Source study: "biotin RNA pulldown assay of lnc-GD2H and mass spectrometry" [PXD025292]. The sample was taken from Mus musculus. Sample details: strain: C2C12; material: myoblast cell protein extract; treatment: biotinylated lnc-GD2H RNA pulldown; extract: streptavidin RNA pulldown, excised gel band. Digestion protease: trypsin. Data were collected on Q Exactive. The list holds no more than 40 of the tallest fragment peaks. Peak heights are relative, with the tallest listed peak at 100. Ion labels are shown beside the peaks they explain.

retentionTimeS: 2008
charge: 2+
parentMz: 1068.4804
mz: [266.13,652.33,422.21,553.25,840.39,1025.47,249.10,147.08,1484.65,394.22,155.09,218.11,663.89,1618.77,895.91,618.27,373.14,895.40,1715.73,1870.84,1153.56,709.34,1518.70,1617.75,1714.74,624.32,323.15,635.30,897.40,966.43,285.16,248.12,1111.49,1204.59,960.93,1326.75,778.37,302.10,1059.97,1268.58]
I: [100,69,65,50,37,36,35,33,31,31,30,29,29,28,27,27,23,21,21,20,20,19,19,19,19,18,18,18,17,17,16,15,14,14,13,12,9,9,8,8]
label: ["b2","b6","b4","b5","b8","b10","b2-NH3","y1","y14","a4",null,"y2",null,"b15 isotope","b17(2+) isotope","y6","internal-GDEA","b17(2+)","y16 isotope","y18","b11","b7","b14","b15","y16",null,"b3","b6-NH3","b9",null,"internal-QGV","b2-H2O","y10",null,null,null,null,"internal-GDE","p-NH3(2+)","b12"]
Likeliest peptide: HQGVMVGMGQKDSYVGDEAQ
Estimated probability: 0.99
Also possible: none found
Mods: none
Precursor mass error: +2.4 ppm
Cleavages seen: 16 of 19
Precursor neutral mass: 2134.946 Da